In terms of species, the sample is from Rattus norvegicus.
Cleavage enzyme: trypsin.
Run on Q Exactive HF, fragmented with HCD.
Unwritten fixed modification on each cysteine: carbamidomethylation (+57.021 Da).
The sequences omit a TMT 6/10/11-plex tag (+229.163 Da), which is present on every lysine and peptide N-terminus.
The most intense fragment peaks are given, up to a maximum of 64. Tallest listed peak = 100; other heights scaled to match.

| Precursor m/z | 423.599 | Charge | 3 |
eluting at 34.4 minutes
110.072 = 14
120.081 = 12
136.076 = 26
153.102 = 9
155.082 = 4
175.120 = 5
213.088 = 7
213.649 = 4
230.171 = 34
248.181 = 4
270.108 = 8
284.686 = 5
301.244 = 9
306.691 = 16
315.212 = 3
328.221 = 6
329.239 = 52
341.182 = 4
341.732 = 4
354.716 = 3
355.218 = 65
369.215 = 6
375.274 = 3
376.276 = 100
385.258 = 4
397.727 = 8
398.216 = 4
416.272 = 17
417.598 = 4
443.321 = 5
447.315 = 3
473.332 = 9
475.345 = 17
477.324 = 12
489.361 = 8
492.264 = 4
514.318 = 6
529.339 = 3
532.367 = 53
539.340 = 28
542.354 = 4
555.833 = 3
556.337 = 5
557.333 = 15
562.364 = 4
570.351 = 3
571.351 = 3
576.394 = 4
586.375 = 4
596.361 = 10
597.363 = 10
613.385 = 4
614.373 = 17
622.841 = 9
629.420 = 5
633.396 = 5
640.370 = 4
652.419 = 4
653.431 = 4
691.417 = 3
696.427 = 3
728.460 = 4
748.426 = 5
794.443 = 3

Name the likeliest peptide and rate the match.
VPMT(-h2o)PGVK
Certainty: 90%

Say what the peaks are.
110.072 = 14 [unassigned]
120.081 = 12 [unassigned]
136.076 = 26 [unassigned]
153.102 = 9 [unassigned]
155.082 = 4 [unassigned]
175.120 = 5 [unassigned]
213.088 = 7 [unassigned]
213.649 = 4 [unassigned]
230.171 = 34 [intact tag]
248.181 = 4 [unassigned]
270.108 = 8 [unassigned]
284.686 = 5 [unassigned]
301.244 = 9 [a1]
306.691 = 16 [unassigned]
315.212 = 3 [y4^2]
328.221 = 6 [unassigned]
329.239 = 52 [b1]
341.182 = 4 [unassigned]
341.732 = 4 [unassigned]
354.716 = 3 [unassigned]
355.218 = 65 [unassigned]
369.215 = 6 [unassigned]
375.274 = 3 [unassigned]
376.276 = 100 [y1]
385.258 = 4 [unassigned]
397.727 = 8 [unassigned]
398.216 = 4 [unassigned]
416.272 = 17 [unassigned]
417.598 = 4 [p-H2O^3]
443.321 = 5 [unassigned]
447.315 = 3 [unassigned]
473.332 = 9 [unassigned]
475.345 = 17 [y2]
477.324 = 12 [unassigned]
489.361 = 8 [unassigned]
492.264 = 4 [unassigned]
514.318 = 6 [unassigned]
529.339 = 3 [a3]
532.367 = 53 [y3]
539.340 = 28 [unassigned]
542.354 = 4 [unassigned]
555.833 = 3 [unassigned]
556.337 = 5 [unassigned]
557.333 = 15 [b3]
562.364 = 4 [unassigned]
570.351 = 3 [unassigned]
571.351 = 3 [unassigned]
576.394 = 4 [unassigned]
586.375 = 4 [unassigned]
596.361 = 10 [unassigned]
597.363 = 10 [unassigned]
613.385 = 4 [unassigned]
614.373 = 17 [unassigned]
622.841 = 9 [unassigned]
629.420 = 5 [y4]
633.396 = 5 [unassigned]
640.370 = 4 [b4]
652.419 = 4 [unassigned]
653.431 = 4 [unassigned]
691.417 = 3 [unassigned]
696.427 = 3 [unassigned]
728.460 = 4 [unassigned]
748.426 = 5 [unassigned]
794.443 = 3 [b6]

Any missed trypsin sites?
No.

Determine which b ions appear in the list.
b1, b3, b4 and b6.